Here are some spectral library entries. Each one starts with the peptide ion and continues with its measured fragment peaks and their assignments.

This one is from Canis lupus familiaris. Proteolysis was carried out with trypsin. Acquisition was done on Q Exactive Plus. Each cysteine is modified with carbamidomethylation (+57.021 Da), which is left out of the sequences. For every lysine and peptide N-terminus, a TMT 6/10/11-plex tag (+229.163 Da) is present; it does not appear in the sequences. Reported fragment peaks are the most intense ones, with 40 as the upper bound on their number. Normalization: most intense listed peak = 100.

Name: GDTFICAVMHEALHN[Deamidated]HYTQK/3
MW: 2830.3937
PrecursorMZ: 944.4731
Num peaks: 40
101.071 11 imm(Q)
110.072 58 imm(H)
120.081 28 imm(F)
136.076 40 imm(Y)
138.055 100
144.066 13
159.092 20
168.065 39
175.119 37
186.076 14
204.087 50
227.103 20
230.170 82 cleaved tag
274.092 28
317.203 16
366.140 12
376.275 50 y1
402.219 15 b2
489.360 14
605.381 15 y3
673.374 11
745.848 11 b11++
768.444 15 y4
781.372 18 b12++
803.447 11
831.436 25
837.914 12 b13++
893.454 12
905.506 29 y5
919.505 13
923.437 12 b6
934.465 17
938.468 11 prec-H2O+++
966.403 11
994.482 14 b7
1020.535 19 y6
1056.522 12
1093.552 12 b8
1157.584 13 y7
1224.585 17 b9
How sure: very high, 99%

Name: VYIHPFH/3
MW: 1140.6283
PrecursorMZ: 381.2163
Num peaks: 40
110.071 100 imm(H)
120.081 3 imm(F)
133.043 2
136.075 16 imm(Y)
143.118 2
156.077 50 y1
166.061 2
171.112 2
217.133 5
230.170 13 cleaved tag
235.118 3 internal HP
241.170 2
263.139 1
269.134 2 y4++
277.118 2
278.117 2
285.134 3 y2-H2O
297.712 3
299.138 3
301.243 7 a1
303.145 9 y2
313.128 2
327.133 3
329.238 23 b1
364.176 6
371.726 1 b4++
376.275 12
377.726 2
391.723 2
398.170 4
400.197 6 y3
434.269 2
445.260 1
463.307 2
464.307 5 a2
475.343 6
491.301 2
492.301 29 b2
577.390 4 a3
605.385 11 b3
How sure: very high, 99%

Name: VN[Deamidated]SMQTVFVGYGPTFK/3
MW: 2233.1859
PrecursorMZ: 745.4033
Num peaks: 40
101.071 12 imm(Q)
104.053 15 imm(M)
110.072 52
120.081 100 imm(F)
136.076 61 imm(Y)
155.081 20 internal GP
171.113 9
173.128 10
212.103 17
219.149 20 internal VF-CO
230.170 61 cleaved tag
247.145 12 internal VF
329.239 12 b1
361.226 16 y4++
376.276 71 y1
437.220 46
444.261 45 b2
446.225 19
475.343 12
486.755 25
523.344 49 y2
531.297 22 b3
604.387 16
624.392 24 y3
650.333 14
662.339 28 b4
670.398 14
721.445 54 y4
763.418 12
778.466 59 y5
783.482 25
790.396 27 b5
804.512 13
847.420 9
873.433 39 b6-H2O
891.444 42 b6
941.530 13 y6
990.512 38 b7
998.551 29 y7
1137.583 21 b8
How sure: very high, 99%

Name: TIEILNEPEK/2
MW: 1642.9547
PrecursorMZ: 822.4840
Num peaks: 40
101.071 12
110.071 18
120.081 16
136.076 33
173.128 17
176.160 9
201.124 12
207.112 9
212.103 26
230.170 100 cleaved tag
235.107 13
298.140 8
331.217 22 b1
359.173 8
365.216 10
376.275 85 y1
383.229 8
393.213 10
444.302 11 b2
491.304 16
553.296 27
573.344 39 b3
588.354 44
602.371 43 y3
608.320 8
619.361 20
686.427 20 b4
689.405 18
731.412 8 y4
747.418 12
799.508 15 b5
802.489 8
813.962 9 prec-NH3++
845.457 11 y5
889.521 17
894.486 10
913.553 11 b6
958.539 11 y6
1042.593 15 b7
1105.580 36
How sure: very high, 99%